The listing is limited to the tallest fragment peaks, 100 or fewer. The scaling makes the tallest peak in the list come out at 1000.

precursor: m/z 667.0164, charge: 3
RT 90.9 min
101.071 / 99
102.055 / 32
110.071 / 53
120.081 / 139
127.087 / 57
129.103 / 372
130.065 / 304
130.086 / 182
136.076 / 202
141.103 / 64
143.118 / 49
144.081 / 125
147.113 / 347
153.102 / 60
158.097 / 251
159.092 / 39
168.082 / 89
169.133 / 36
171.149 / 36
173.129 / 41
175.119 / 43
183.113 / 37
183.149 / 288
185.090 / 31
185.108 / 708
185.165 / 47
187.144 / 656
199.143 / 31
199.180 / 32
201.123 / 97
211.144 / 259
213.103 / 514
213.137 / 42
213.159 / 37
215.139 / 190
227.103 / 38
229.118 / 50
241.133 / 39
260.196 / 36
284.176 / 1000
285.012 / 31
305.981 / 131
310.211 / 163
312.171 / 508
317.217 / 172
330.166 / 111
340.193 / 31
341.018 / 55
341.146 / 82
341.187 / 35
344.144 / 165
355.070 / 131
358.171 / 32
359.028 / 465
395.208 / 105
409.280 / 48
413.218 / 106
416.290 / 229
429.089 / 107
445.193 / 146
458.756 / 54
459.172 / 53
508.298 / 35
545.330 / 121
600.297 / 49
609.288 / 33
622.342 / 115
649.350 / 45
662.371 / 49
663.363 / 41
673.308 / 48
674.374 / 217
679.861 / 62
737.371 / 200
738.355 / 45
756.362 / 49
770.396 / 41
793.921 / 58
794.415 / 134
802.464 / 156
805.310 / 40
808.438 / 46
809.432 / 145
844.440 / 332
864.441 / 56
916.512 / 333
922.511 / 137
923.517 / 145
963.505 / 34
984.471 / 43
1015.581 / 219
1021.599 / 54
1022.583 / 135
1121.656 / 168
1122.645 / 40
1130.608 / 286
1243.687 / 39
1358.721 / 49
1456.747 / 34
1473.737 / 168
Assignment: [Delta:H(2)C(2)]-VWTIDDLDVNKEEVGLK
Conf.: likely, 80%
Could also be: something else (unlikely, 20%)
Measured neutral mass: 1998.027 Da
Peak labels:
y1: 147.113
y2: 260.196
y3: 317.217
y4: 416.290
y5: 545.330
y6: 674.374
y7: 802.464
y8: 916.512
y8^2+: 458.756
y9: 1015.581
y9^2+: 508.298
y10: 1130.608
y11: 1243.687
y11^2+: 622.342
y12: 1358.721
y12^2+: 679.861
y13: 1473.737
y13^2+: 737.371
y14^2+: 793.921
y15^2+: 844.440
b2: 312.171
b3: 413.218
b6: 756.362
b8: 984.471
y1-H2O: 129.103
y1-NH3: 130.086
b3-H2O: 395.208
b6-H2O: 738.355
a2: 284.176
internal TID: 330.166
internal IDD: 344.144
internal TIDD: 445.193
internal DDLD: 459.172
imm E: 102.055
imm W: 159.092

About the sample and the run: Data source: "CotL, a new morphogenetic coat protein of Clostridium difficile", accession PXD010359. The sample under study is from Clostridioides difficile 630. Sample details: strain: 630; material: spores; extract: total spore proteins, urea 8 M. Digestion protease: trypsin. Spectra from Q Exactive HF, fragmentation method HCD.